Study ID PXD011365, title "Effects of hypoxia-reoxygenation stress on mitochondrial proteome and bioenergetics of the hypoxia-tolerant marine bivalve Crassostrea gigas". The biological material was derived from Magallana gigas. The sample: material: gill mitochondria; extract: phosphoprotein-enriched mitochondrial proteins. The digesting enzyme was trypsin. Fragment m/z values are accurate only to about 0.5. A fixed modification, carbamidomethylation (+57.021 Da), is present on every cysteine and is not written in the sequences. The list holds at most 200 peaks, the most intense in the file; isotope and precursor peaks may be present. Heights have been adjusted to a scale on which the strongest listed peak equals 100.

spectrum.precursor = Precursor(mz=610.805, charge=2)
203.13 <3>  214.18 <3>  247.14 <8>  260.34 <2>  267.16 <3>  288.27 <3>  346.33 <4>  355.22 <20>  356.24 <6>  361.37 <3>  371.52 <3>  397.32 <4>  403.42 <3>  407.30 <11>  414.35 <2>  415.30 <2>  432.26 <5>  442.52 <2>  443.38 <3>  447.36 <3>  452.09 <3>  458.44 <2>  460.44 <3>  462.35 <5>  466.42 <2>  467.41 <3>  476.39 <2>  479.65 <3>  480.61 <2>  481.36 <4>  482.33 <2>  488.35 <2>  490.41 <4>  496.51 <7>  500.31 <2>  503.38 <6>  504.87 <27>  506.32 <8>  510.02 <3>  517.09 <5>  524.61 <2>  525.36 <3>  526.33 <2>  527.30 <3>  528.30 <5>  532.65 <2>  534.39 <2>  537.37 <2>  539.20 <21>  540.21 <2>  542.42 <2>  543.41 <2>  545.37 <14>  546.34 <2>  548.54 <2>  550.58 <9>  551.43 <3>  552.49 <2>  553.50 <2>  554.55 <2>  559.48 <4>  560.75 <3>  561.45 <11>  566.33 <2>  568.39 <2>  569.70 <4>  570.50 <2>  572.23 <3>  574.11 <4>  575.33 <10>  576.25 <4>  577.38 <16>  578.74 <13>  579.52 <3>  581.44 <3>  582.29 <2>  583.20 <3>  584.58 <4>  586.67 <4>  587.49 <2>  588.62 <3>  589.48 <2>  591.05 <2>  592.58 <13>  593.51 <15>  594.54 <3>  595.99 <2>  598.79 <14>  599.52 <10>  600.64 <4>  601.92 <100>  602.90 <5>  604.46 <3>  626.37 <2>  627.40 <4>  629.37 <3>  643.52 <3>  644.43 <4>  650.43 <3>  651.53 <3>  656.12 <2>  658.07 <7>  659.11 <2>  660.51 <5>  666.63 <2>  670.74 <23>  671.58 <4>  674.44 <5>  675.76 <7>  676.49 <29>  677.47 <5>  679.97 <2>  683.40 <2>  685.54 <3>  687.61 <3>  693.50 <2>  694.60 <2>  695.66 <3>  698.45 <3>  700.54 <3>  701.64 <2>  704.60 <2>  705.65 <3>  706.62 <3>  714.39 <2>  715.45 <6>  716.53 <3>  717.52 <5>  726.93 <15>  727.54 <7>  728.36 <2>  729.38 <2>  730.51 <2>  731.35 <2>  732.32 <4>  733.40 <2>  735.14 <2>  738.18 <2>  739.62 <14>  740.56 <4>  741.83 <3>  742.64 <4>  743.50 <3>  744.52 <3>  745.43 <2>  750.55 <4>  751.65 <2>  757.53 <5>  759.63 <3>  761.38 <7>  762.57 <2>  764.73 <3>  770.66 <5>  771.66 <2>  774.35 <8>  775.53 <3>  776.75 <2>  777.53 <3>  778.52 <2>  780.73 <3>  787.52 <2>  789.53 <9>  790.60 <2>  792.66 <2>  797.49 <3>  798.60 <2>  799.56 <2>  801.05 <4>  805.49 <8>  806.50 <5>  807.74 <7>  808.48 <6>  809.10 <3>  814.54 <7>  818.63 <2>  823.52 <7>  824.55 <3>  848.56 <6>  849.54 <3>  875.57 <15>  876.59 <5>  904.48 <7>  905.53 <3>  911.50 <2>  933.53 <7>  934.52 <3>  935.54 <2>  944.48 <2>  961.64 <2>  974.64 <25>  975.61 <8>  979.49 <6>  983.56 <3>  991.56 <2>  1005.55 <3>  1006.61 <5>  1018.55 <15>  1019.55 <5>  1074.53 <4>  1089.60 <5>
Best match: MANDIVAVMEK
Certainty: 99%
Mods: none | Elemental formula: C51H89N13O17S2 | Monoisotopic mass: 1219.5941 Da | Intensity explained: 26% | Backbone bonds with an ion: 8 of 10 | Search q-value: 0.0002 | Precursor neutral mass: 1219.595 Da | Stretches of unproven order: N3-D4, M9-E10
Marked peaks: 407.30 y3, 506.32 y4, 577.38 y5, 676.49 y6, 789.53 y7, 1018.55 y9, 1089.60 y10, 203.13 b2, 432.26 b4, 545.37 b5, 644.43 b6, 715.45 b7, 814.54 b8, 1074.53 b10, 527.30 b5-18, 528.30 b5-17, 626.37 b6-18, 627.40 b6-17, 698.45 b7-17, 797.49 b8-17, 601.92 p-18^2, 546.34 b5 iso1, 677.47 y6 iso1, 716.53 b7 iso1, 790.60 y7 iso1, 1019.55 y9 iso1